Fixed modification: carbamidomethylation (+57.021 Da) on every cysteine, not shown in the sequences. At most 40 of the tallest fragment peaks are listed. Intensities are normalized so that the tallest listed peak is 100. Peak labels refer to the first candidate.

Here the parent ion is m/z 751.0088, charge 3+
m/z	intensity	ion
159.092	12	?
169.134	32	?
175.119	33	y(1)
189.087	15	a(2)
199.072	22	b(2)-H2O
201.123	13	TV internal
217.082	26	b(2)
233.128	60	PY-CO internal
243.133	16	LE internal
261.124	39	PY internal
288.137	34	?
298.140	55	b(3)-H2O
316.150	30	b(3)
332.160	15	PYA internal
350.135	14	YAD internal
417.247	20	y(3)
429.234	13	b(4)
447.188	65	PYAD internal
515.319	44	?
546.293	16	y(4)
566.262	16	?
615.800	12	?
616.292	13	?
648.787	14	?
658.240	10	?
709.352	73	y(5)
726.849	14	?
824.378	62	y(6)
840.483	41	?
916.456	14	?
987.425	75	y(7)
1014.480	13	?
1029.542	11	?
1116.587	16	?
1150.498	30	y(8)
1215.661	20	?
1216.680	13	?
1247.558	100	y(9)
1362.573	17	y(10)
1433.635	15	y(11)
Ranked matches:
  DTVLEPYADPYYDYEIER	very high, 99%
Formula: C103H143N21O36 | Error: +1.8 ppm | Explained intensity: 72% | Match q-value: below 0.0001 | From protein: Zinc finger CCCH domain-containing protein 18 (ZC3H18, Q86VM9) | Residues: 361-378 | Organism: Homo sapiens | Residues the ladder does not order: D1-T2, E5-Y7, I16-E17

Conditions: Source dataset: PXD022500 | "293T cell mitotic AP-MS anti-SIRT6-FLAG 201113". The sample is from Homo sapiens. Conditions of this sample: strain: HEK293T; material: cells; treatment: paclitaxel (mitotic arrest); time: mitosis; medium: DMEM with 10% fetal bovine serum; extract: anti-FLAG immunoprecipitation, in-gel digest. Digest: trypsin. Fragmentation: HCD; instrument: Q Exactive HF.